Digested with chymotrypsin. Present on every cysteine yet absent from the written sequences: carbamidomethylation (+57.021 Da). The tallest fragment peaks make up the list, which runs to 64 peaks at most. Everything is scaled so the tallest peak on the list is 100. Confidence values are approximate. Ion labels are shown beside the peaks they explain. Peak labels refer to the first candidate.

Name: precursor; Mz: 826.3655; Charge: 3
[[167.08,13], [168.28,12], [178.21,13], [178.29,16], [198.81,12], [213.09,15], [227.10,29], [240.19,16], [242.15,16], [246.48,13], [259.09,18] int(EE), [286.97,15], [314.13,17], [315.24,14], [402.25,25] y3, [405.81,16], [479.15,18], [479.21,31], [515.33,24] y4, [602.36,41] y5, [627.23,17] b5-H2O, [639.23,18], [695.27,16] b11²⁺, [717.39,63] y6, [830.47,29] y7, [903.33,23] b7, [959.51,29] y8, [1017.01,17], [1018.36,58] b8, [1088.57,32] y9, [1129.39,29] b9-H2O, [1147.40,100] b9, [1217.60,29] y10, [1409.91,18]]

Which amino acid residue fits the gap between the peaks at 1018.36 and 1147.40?
For a gap of 129.04, the match is glutamate (E), with residue mass 129.04.

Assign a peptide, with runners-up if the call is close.
EDEDREEDEIEEELDSIRVQ
P(correct): 99%